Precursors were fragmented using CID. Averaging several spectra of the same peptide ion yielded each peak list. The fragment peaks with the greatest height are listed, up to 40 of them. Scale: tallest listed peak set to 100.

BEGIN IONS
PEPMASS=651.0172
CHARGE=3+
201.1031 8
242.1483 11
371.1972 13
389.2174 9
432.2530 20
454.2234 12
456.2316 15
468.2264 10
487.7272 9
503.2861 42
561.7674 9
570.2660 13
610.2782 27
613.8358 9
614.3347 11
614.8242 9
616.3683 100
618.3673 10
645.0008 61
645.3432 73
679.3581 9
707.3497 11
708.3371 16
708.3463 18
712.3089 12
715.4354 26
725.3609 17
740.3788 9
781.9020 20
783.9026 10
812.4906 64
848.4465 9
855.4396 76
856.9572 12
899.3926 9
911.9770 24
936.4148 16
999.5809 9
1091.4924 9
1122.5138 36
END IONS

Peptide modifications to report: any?
No.

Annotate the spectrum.
ion	m/z
y4	432.2530
y5 +A	503.2861
y6 +I	616.3683
y7 +V	715.4354
y8 +P	812.4906
y11++ +PMW	613.8358
y14++ +AQH	781.9020
y15++ +F	855.4396
y16++ +I	911.9770
b2 +QI	242.1483
b3 +F	389.2174
b6 +AQH	725.3609
b9++ +PMW	570.2660
b3-H2O	371.1972
b6-H2O	707.3497
b6-NH3	708.3463
b8-NH3	936.4148
b8-H2O++	468.2264
b9-NH3	1122.5138
b10-NH3++	610.2782
p-H2O+++	645.0008
p-NH3+++	645.3432
y11++ iso1	614.3347

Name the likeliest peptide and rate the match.
QIFAQHPMWPVIAVTGR
Assignment confidence: 99%

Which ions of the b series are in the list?
b2, b3, b6 and b9.

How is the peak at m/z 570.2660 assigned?
The annotation at m/z 570.2660 is b9++, which stands for the first 9 residues (QIFAQHPMW), charge 2+.